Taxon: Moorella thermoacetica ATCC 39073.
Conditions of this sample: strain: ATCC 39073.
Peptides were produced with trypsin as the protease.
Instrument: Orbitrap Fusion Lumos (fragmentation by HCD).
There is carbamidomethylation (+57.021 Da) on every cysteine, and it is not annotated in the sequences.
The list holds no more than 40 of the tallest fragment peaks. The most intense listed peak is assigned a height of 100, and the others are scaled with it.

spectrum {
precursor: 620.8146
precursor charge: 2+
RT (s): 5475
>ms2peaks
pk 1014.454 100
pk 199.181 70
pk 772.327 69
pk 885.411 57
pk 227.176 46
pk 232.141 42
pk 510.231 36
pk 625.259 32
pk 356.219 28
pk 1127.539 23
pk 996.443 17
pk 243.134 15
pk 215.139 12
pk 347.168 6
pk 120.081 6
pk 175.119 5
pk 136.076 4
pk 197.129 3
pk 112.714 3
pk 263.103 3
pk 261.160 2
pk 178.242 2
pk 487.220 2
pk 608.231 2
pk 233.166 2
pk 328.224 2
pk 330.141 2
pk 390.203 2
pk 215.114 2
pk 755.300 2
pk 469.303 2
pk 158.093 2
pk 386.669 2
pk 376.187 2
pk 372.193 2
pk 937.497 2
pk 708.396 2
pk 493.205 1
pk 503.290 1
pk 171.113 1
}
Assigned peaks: 175.119 y1 +R, 232.141 y2 +G, 347.168 y3 +D, 510.231 y4 +Y, 625.259 y5 +D, 772.327 y6 +F, 386.669 y6++, 885.411 y7 +L, 1014.454 y8 +E, 1127.539 y9 +L, 227.176 b2 +IL, 356.219 b3 +E, 469.303 b4 +L, 158.093 y1-NH3, 215.114 y2-NH3, 330.141 y3-NH3, 493.205 y4-NH3, 608.231 y5-NH3, 755.300 y6-NH3, 996.443 y8-H2O, 199.181 a2, 328.224 a3, 215.139 internal-LE-CO, 233.166 internal-LF-CO, 243.134 internal-LE, 261.160 internal-LF, 263.103 internal-FD, 372.193 internal-ELF-H2O, 376.187 internal-LFD, 390.203 internal-ELF, 503.290 internal-LELF, 120.081 imm F, 136.076 imm Y
Rank 1: ILELFDYDGR - 99%
Modified residues: none | Monoisotopic mass: 1239.6136 Da | Precursor mass error: +0.9 ppm | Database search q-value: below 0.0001 | Measured neutral mass: 1239.615 Da